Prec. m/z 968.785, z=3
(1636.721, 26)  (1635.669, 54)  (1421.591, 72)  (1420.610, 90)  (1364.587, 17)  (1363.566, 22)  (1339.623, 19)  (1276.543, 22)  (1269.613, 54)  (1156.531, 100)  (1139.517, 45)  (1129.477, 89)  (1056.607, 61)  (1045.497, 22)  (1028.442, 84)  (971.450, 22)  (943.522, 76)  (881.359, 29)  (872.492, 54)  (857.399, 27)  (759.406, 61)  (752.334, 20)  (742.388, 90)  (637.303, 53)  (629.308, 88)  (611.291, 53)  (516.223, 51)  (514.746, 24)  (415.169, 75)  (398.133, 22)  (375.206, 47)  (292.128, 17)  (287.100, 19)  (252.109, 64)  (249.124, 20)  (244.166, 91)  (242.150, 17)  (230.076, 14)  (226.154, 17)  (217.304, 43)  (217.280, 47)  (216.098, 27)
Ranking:
  NHYTLLDNGQISQGSFTFEDFDMPK (prob. 90%)
Modified residues: none
Intensity explained: 74%
Bond coverage: 20 of 24
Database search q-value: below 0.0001
Protein: Anthranilate phosphoribosyltransferase (trpD, Q8DVF6)
Residues: 232-256
Protein's organism: Streptococcus mutans
Fragment annotation:
(1636.721, 26) [unknown]  (1635.669, 54) [y14]  (1421.591, 72) [unknown]  (1420.610, 90) [y12]  (1364.587, 17) [unknown]  (1363.566, 22) [y11]  (1339.623, 19) [b12-17]  (1276.543, 22) [y10]  (1269.613, 54) [b11]  (1156.531, 100) [b10]  (1139.517, 45) [b10-17]  (1129.477, 89) [y9]  (1056.607, 61) [unknown]  (1045.497, 22) [unknown]  (1028.442, 84) [y8]  (971.450, 22) [b8]  (943.522, 76) [unknown]  (881.359, 29) [y7]  (872.492, 54) [unknown]  (857.399, 27) [b7]  (759.406, 61) [unknown]  (752.334, 20) [y6]  (742.388, 90) [b6]  (637.303, 53) [y5]  (629.308, 88) [b5]  (611.291, 53) [b5-18]  (516.223, 51) [b4]  (514.746, 24) [b9^2]  (415.169, 75) [b3]  (398.133, 22) [unknown]  (375.206, 47) [y3]  (292.128, 17) [int(GSF)]  (287.100, 19) [int(DNG)]  (252.109, 64) [b2]  (249.124, 20) [int(FT)]  (244.166, 91) [y2]  (242.150, 17) [int(QI)]  (230.076, 14) [int(DN)]  (226.154, 17) [y2-18]  (217.304, 43) [unknown]  (217.280, 47) [unknown]  (216.098, 27) [int(SQ)]

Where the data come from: The sample was sourced from Streptococcus mutans serotype C. Sample details: material: cytoplasmic membrane; medium: Terleckyj defined medium; genotype: srtA deletion. Enzyme: trypsin. Instrument for these spectra: Q Exactive HF.